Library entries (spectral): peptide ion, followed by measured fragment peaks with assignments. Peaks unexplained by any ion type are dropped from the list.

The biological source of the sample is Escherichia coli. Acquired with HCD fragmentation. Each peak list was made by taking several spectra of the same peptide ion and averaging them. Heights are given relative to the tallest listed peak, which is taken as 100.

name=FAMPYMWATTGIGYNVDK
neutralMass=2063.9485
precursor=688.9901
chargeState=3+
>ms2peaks
147.113 20% y1; 159.092 58% imm W; 173.092 15% internal AT; 191.118 65% a2; 219.113 100% b2
228.134 13% internal GIG; 233.128 41% internal PY-CO; 261.123 57% internal PY; 262.141 30% y2; 278.113 9% internal YN
318.127 9% internal MW; 335.134 18% internal GYN; 350.153 11% b3; 361.208 14% y3; 434.204 9% internal GYNV
475.252 26% y4; 578.242 13% internal PYMW; 610.269 13% b5; 638.315 21% y5; 649.280 17% internal PYMWA
695.334 90% y6; 741.306 14% b6; 808.421 21% y7; 865.440 56% y8; 966.488 25% y9
1067.535 18% y10; 1138.567 11% y11
//
Conf.: 0.99

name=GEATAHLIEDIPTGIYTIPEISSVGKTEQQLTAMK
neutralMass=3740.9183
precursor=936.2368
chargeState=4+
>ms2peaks
278.153 8% y2; 349.190 8% y3; 450.237 11% y4; 519.249 7% b10^2+; 532.276 7% internal PTGIY
567.250 15% b6; 615.312 15% b12-H2O^2+; 633.321 7% internal PTGIYT; 652.339 8% a7; 680.337 30% b7
694.346 8% b14-H2O^2+; 703.353 12% b14^2+; 754.390 7% y14^2+; 793.421 24% b8; 810.934 9% y15^2+
915.476 9% y17-NH3^2+; 922.461 12% b9; 923.982 100% y17^2+; 980.525 14% y18^2+; 1031.047 17% y19^2+
1037.489 82% b10; 1049.529 14% y9; 1112.580 28% y20^2+; 1122.579 13% a11; 1132.562 7% b11-H2O
1150.573 88% b11; 1197.634 8% y22^2+; 1234.643 26% y11; 1405.693 10% b14; 1507.776 15% y14
1846.956 33% y17
//
Conf.: 0.99